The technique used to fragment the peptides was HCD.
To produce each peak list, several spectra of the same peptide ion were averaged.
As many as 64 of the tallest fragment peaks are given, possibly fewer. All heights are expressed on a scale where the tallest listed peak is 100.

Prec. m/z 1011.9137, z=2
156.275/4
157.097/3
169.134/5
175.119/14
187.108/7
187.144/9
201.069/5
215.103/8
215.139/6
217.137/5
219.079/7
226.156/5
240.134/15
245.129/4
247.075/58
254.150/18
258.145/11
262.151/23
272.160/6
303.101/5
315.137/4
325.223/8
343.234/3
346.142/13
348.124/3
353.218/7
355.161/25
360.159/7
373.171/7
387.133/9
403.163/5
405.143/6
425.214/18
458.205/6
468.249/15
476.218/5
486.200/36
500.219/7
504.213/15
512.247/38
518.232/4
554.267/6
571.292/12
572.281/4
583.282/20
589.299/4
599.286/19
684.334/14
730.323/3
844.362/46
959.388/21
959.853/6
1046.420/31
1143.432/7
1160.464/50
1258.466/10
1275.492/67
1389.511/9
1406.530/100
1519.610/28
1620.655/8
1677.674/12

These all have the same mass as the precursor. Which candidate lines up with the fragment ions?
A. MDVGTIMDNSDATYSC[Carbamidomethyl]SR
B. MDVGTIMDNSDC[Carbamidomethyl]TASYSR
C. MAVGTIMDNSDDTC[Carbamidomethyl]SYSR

Choice B, MDVGTIMDNSDC[Carbamidomethyl]TASYSR.

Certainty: 99%
Annotated peaks: 157.097: internal-VG, 175.119: y1, 187.108: internal-DV-CO, 187.144: internal-TI-CO, 215.103: internal-DV, 215.139: internal-TI, 217.137: internal-IM-CO, 219.079: a2, 240.134: internal-VGT-H2O, 245.129: internal-IM, 247.075: b2, 254.150: internal-GTI-H2O, 258.145: internal-VGT, 262.151: y2, 272.160: internal-GTI, 346.142: b3, 360.159: internal-IMD, 373.171: internal-DVGT, 403.163: b4, 425.214: y3, 476.218: a5, 486.200: b5-H2O, 504.213: b5, 512.247: y4, 583.282: y5, 599.286: b6-H2O, 684.334: y6, 730.323: b7-H2O, 844.362: y7, 959.388: y8, 1046.420: y9, 1143.432: y10-NH3, 1160.464: y10, 1258.466: y11-NH3, 1275.492: y11, 1389.511: y12-NH3, 1406.530: y12, 1519.610: y13, 1620.655: y14, 1677.674: y15